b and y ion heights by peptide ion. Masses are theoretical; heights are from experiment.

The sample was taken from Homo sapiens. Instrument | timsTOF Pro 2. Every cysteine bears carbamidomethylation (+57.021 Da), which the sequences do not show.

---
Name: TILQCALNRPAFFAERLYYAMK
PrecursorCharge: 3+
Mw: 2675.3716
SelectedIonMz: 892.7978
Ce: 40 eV
mz_values: [278.153, 328.223, 881.958, 938.980, 944.996, 1031.041, 1070.578, 1111.056, 1164.602, 1175.085, 1200.120, 1231.627, 1265.640, 1438.719]
intensity_values: [76, 50, 70, 100, 64, 99, 53, 45, 81, 74, 89, 42, 59, 20]
annotation: ["y2", "b3", "y14²⁺", "y15²⁺", "b16²⁺", "y17²⁺", "b9", "y18²⁺", "b19²⁺", "y19²⁺", "b20²⁺", "y20²⁺", "b21²⁺", "y11"]

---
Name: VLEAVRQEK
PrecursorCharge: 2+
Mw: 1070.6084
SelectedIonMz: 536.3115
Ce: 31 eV
mz_values: [342.202, 560.315, 730.421, 859.463, 925.510, 972.547]
intensity_values: [34, 63, 37, 100, 22, 39]
annotation: ["b3", "y4", "y6", "y7", "b8", "y8"]

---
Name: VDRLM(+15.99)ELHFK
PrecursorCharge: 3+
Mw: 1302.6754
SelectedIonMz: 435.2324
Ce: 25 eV
mz_values: [294.181, 410.705, 431.240, 467.247, 484.288, 544.324, 545.297, 602.811, 631.323, 760.366, 820.402, 873.450, 933.486, 1010.509]
intensity_values: [28, 46, 14, 28, 7, 24, 32, 100, 25, 16, 19, 14, 11, 27]
annotation: ["y2", "y6²⁺", "y3", "y7²⁺", "b4", "y4", "y8²⁺", "y9²⁺", "b5", "b6", "y6", "b7", "y7", "b8"]

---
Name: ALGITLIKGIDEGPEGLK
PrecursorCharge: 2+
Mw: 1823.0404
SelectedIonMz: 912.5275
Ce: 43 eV
mz_values: [242.150, 456.282, 569.366, 600.335, 682.450, 729.378, 810.545, 844.405, 980.650, 1014.510, 1095.677, 1142.605, 1224.720, 1368.773, 1469.821, 1507.837, 1639.927]
intensity_values: [33, 9, 8, 52, 71, 92, 76, 70, 55, 100, 41, 88, 18, 55, 44, 47, 52]
annotation: ["b3", "b5", "b6", "y6", "b7", "y7", "b8", "y8", "b10", "y10", "b11", "y11", "b12", "y13", "y14", "b15", "y16"]

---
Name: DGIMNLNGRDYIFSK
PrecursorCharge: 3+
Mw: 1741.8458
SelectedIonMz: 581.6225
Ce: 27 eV
mz_values: [286.140, 381.213, 417.180, 493.259, 494.297, 531.223, 550.280, 606.822, 663.844, 729.364, 772.388, 785.906, 971.473, 1099.553]
intensity_values: [26, 27, 30, 39, 32, 29, 100, 46, 36, 67, 3, 49, 16, 21]
annotation: ["b3", "y3", "b4", "y8²⁺", "y4", "b5", "y9²⁺", "y10²⁺", "y11²⁺", "y12²⁺", "y6", "y13²⁺", "b9", "y9"]

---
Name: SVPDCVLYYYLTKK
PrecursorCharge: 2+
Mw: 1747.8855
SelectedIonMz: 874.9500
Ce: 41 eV
mz_values: [376.255, 652.403, 658.286, 815.466, 978.529, 1091.614]
intensity_values: [79, 100, 68, 59, 55, 61]
annotation: ["y3", "y5", "b6", "y6", "y7", "y8"]